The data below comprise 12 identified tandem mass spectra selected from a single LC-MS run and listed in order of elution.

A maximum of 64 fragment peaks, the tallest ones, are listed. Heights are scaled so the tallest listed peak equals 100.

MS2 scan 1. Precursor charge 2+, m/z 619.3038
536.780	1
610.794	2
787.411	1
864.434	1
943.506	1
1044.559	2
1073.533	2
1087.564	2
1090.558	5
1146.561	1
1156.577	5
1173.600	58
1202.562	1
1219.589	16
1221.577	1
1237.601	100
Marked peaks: 864.434 -> y6; 787.411 -> b6; 943.506 -> b7 +R; 536.780 -> b8++ +E; 610.794 -> precursor-NH3++; 1237.601 -> precursor
Best candidate: FPERKEREM(+15.99), fairly confident

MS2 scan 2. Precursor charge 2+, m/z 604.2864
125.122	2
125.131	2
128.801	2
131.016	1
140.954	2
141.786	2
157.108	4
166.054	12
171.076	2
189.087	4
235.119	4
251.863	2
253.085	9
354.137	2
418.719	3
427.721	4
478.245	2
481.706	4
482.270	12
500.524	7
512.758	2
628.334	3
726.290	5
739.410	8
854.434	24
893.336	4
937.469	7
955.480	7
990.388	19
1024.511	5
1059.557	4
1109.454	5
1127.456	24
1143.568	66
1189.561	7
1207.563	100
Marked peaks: 166.054 -> y1 +M(+15.99); 253.085 -> y2 +S; 354.137 -> y3 +T; 726.290 -> y6 +EKD; 482.270 -> b4; 739.410 -> b6 +EK; 854.434 -> b7 +D; 427.721 -> b7++; 955.480 -> b8 +T; 478.245 -> b8++; 189.087 -> y2-CH4SO; 418.719 -> b7-H2O++; 937.469 -> b8-H2O; 1024.511 -> b9-H2O; 512.758 -> b9-H2O++; 1207.563 -> precursor
Best candidate: RPLDEKDTSM(+15.99), confident

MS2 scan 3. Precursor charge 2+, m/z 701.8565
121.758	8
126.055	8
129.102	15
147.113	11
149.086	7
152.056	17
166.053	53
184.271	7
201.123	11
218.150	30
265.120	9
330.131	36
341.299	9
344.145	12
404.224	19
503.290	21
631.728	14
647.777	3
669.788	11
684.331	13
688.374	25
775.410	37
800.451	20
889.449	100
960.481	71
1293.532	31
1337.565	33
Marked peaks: 404.224 -> y4; 503.290 -> y5 +V; 688.374 -> y7 +GQ; 775.410 -> y8 +S; 889.449 -> y9 +N; 960.481 -> y10 +A; 330.131 -> b3 +VDD; 344.145 -> int(DDL)
Best candidate: VDDLANSGQVGTAR, confident

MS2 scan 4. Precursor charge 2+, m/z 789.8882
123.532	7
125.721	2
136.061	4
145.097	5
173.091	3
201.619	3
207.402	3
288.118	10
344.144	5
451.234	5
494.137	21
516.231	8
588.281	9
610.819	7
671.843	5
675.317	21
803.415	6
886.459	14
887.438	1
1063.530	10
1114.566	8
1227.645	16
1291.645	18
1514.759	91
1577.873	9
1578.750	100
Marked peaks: 451.234 -> y3 +RFE; 588.281 -> y4 +H; 675.317 -> y5 +S; 803.415 -> y6 +K; 1063.530 -> y8 +LM(+15.99); 1291.645 -> y10 +LD; 173.091 -> b2 +TA; 288.118 -> b3 +D; 516.231 -> b5 +LD; 1114.566 -> y9-CH4SO; 1227.645 -> y10-CH4SO; 145.097 -> a2; 1578.750 -> precursor; 344.144 -> int(DLD)
Best candidate: TADLDLM(+15.99)KSHRFE, confident

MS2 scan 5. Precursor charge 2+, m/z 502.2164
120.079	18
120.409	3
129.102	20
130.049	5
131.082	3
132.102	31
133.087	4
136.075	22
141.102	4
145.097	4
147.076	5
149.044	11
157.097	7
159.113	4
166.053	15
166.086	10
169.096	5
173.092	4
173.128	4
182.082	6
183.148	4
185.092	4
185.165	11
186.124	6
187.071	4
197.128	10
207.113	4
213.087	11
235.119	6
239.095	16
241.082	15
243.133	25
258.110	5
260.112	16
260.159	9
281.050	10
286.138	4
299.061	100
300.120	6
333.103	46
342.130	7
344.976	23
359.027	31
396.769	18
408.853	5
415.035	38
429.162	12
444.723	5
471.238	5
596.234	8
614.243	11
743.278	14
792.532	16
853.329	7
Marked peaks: 132.102 -> y1 +L; 185.092 -> b2 +SP; 300.120 -> b3 +D; 429.162 -> b4 +E; 614.243 -> b6 +GQ; 743.278 -> b7 +E; 243.133 -> y2-H2O; 596.234 -> b6-H2O; 157.097 -> a2
Best candidate: SPDEGQEEL, confident

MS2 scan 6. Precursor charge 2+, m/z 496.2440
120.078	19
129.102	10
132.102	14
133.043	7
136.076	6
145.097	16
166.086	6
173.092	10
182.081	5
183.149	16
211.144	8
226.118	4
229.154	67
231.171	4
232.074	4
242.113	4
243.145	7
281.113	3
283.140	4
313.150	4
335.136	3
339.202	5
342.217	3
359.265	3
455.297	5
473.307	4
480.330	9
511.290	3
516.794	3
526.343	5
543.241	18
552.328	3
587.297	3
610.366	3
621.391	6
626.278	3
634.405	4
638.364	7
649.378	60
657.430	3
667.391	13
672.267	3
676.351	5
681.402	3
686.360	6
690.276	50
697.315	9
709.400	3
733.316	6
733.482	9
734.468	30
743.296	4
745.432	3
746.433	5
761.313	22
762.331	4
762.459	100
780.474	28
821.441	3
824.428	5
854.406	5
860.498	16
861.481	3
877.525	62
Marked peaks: 132.102 -> y1 +L; 231.171 -> y2 +V; 543.241 -> b6; 690.276 -> b7 +M(+15.99); 761.313 -> b8 +A; 626.278 -> b7-CH4SO; 672.267 -> b7-H2O; 697.315 -> b8-CH4SO; 743.296 -> b8-H2O; 733.316 -> a8
Best candidate: APESSAM(+15.99)AVL, fairly confident

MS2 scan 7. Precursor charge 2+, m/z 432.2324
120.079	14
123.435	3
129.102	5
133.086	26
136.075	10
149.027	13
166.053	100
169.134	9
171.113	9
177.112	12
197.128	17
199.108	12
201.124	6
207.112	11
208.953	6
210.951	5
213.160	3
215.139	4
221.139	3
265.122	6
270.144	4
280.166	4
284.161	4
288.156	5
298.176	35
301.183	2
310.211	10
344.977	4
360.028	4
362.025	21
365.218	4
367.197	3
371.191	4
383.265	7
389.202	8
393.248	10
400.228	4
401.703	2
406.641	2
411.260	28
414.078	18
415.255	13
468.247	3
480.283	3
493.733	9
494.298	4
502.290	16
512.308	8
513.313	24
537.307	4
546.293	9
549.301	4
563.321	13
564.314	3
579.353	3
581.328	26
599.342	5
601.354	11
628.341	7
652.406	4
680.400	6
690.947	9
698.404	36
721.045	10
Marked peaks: 166.053 -> y1 +M(+15.99); 265.122 -> y2 +V; 199.108 -> b2 +TP; 298.176 -> b3 +V; 411.260 -> b4 +I; 512.308 -> b5 +T; 599.342 -> b6 +S; 698.404 -> b7 +V; 201.124 -> y2-CH4SO; 288.156 -> y3-CH4SO; 389.202 -> y4-CH4SO; 502.290 -> y5-CH4SO; 601.354 -> y6-CH4SO; 280.166 -> b3-H2O; 393.248 -> b4-H2O; 494.298 -> b5-H2O; 581.328 -> b6-H2O; 680.400 -> b7-H2O; 171.113 -> a2; 383.265 -> a4; 400.228 -> precursor-CH4SO++; 169.134 -> int(PV-CO); 197.128 -> int(PV); 213.160 -> int(VI); 215.139 -> int(IT); 310.211 -> int(PVI)
Best candidate: TPVITSVM(+15.99), confident

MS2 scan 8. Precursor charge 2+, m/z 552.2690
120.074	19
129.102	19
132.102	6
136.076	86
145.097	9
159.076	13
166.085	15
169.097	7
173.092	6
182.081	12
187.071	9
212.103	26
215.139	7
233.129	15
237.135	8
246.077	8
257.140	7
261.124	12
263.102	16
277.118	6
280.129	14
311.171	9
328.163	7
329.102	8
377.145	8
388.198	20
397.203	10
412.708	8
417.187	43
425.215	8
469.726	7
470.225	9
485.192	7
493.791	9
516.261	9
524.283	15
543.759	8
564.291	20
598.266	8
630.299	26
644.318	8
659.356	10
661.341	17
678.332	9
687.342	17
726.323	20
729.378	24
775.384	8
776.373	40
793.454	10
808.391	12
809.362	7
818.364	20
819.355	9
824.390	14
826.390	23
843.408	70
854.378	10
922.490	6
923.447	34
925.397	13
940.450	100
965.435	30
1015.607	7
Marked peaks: 166.085 -> y1 +F; 280.129 -> y2 +N; 417.187 -> y3 +H; 516.261 -> y4 +V; 630.299 -> y5 +N; 729.378 -> y6 +V; 843.408 -> y7 +N; 940.450 -> y8 +P; 261.124 -> b2 +YP; 687.342 -> b6; 824.390 -> b7 +H; 412.708 -> b7++; 469.726 -> b8++ +N; 263.102 -> y2-NH3; 826.390 -> y7-NH3; 923.447 -> y8-NH3; 233.129 -> a2; 543.759 -> precursor-NH3++; 212.103 -> int(PN); 237.135 -> int(VH); 311.171 -> int(PNV); 328.163 -> int(NVN); 425.215 -> int(PNVN); 524.283 -> int(PNVNV); 661.341 -> int(PNVNVH); 136.076 -> Y immonium
Best candidate: YPNVNVHNF, confident

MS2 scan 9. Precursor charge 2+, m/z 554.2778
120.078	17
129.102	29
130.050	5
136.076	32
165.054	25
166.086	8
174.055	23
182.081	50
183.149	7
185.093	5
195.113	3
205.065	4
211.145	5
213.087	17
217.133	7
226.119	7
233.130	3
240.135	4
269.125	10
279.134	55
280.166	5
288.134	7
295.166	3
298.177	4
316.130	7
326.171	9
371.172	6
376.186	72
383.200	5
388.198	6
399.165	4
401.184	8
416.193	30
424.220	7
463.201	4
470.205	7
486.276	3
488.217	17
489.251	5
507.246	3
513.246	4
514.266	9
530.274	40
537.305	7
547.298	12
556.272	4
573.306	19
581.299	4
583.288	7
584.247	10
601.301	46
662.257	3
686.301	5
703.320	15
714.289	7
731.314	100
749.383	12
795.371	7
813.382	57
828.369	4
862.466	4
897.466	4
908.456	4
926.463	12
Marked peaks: 182.081 -> y1 +Y; 295.166 -> y2 +I; 507.246 -> y4 +PD; 185.093 -> b2 +SP; 488.217 -> b5 +VGM(+15.99); 601.301 -> b6 +I; 813.382 -> b8 +PD; 926.463 -> b9 +I; 424.220 -> b5-CH4SO; 470.205 -> b5-H2O; 537.305 -> b6-CH4SO; 583.288 -> b6-H2O; 749.383 -> b8-CH4SO; 795.371 -> b8-H2O; 862.466 -> b9-CH4SO; 908.456 -> b9-H2O; 573.306 -> a6; 326.171 -> int(IPD); 401.184 -> int(PVGM(+15.99)); 514.266 -> int(PVGM(+15.99)I); 136.076 -> Y immonium
Best candidate: SPVGM(+15.99)IPDIY, confident

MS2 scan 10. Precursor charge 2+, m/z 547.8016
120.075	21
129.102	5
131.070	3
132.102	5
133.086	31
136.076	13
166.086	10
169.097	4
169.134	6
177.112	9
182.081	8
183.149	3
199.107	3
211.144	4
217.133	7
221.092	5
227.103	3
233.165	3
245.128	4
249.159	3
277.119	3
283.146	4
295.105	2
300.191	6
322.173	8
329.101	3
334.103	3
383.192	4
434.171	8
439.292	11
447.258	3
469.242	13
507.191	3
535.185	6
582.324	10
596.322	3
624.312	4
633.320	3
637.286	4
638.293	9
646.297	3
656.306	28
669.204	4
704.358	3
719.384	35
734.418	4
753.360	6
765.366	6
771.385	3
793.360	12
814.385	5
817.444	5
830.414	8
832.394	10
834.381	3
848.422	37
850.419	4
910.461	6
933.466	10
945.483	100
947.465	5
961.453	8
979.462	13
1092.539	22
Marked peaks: 132.102 -> y1 +L; 439.292 -> y4 +PPL; 656.306 -> b6; 753.360 -> b7 +P; 850.419 -> b8 +P; 638.293 -> b6-H2O; 945.483 -> b9-H2O
Best candidate: M(+15.99)PNPTVPPLL, fairly confident

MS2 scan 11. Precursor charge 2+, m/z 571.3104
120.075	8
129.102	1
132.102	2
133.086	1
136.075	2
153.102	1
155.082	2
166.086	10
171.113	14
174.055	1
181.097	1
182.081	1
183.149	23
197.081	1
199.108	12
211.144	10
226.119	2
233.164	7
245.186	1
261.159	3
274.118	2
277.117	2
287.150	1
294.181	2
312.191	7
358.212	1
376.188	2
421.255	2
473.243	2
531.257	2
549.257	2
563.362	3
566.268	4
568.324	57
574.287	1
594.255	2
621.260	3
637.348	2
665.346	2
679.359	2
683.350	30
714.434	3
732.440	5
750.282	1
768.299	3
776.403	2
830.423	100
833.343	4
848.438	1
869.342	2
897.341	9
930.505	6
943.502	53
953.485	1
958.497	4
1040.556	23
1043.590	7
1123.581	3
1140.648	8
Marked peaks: 166.086 -> y1 +F; 421.255 -> y3 +RV; 568.324 -> y4 +F; 683.350 -> y5 +D; 830.423 -> y6 +F; 943.502 -> y7 +I; 1040.556 -> y8 +P; 199.108 -> b2 +TP; 312.191 -> b3 +I; 574.287 -> b5 +FD; 665.346 -> y5-H2O; 181.097 -> b2-H2O; 294.181 -> b3-H2O; 171.113 -> a2; 183.149 -> int(PI-CO); 211.144 -> int(PI); 233.164 -> int(IF-CO); 261.159 -> int(IF); 358.212 -> int(PIF); 376.188 -> int(IFD); 566.268 -> int(FDFR); 776.403 -> int(PIFDFR)
Best candidate: TPIFDFRVF, confident

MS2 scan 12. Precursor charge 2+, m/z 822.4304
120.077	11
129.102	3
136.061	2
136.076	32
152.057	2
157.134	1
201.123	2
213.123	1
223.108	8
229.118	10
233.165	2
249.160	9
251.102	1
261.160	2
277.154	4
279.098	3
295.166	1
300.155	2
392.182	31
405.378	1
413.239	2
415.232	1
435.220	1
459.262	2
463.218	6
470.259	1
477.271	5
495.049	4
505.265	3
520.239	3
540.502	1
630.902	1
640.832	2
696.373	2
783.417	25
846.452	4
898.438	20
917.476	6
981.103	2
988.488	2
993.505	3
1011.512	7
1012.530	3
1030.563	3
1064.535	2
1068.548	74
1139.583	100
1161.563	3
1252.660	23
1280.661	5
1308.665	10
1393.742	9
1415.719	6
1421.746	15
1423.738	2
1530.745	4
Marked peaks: 223.108 -> y2 +FG; 696.373 -> y6; 783.417 -> y7 +S; 898.438 -> y8 +D; 1011.512 -> y9 +L; 1068.548 -> y10 +G; 1139.583 -> y11 +A; 1252.660 -> y12 +I; 1415.719 -> y13 +Y; 1530.745 -> y14 +D; 229.118 -> b2 +ID; 392.182 -> b3 +Y; 505.265 -> b4 +I; 1308.665 -> b12; 1421.746 -> b13 +L; 993.505 -> y9-H2O; 201.123 -> a2; 477.271 -> a4; 1280.661 -> a12; 1393.742 -> a13; 233.165 -> int(FL-CO); 249.160 -> int(YI-CO); 251.102 -> int(DY-CO); 261.160 -> int(FL); 277.154 -> int(YI); 279.098 -> int(DY); 463.218 -> int(DYIA); 136.076 -> Y immonium
Best candidate: IDYIAGLDSRGFLFG, confident

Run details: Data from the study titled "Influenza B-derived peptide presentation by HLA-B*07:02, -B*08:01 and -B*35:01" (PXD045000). The sample was obtained from Homo sapiens. The sample: strain: C1R.B*35:01; material: B-lymphoblastoid cells; genotype: transfected with HLA-B*35:01; treatment: uninfected; extract: HLA class I peptides immunopurified with W6/32 antibody; fraction: pool 8. Enzyme field: none; sample not digested. Instrument of acquisition: Q Exactive.